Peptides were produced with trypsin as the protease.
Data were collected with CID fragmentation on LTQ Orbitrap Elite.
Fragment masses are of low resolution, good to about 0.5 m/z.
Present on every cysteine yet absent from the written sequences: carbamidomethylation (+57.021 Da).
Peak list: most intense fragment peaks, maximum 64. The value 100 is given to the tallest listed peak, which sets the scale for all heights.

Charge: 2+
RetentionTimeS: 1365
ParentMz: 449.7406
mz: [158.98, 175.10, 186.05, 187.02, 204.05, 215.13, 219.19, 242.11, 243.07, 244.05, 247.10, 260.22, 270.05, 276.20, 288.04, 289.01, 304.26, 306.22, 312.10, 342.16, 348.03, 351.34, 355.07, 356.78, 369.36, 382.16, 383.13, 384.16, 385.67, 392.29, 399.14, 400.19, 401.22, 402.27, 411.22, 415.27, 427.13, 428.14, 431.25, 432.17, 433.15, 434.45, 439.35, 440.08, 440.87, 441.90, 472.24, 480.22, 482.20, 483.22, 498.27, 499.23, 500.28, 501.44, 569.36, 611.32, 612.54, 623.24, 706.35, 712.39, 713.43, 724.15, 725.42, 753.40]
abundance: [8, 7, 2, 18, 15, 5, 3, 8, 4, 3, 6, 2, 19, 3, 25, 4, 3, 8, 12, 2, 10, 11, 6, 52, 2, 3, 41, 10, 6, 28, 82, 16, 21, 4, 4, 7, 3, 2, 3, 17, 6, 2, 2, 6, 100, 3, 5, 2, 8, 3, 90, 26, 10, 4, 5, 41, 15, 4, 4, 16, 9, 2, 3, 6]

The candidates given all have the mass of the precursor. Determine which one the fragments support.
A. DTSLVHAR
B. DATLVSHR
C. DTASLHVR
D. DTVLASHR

Option B.

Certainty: near certain, 99%
Peak assignments: 440.87 precursor-H2O++, 498.27 y4, 399.14 y3, 356.78 y6++, 611.32 y5, 383.13 b4-H2O, 392.29 y7++, 499.23 y4 isotope, 288.04 b3, 401.22 b4, 270.05 b3-H2O, 187.02 b2, 400.19 y3 isotope, 712.39 y6, 312.10 y2, 384.16 b4-H2O isotope, 500.28 b5, 713.43 y6 isotope, 306.22 y5++, 158.98 a2, 482.20 b5-H2O, 175.10 y1, 472.24 a5, 402.27 b4 isotope, 706.35 b7-H2O, 501.44 b5 isotope, 382.16 y3-NH3, 483.22 b5-H2O isotope, 480.22 y4-H2O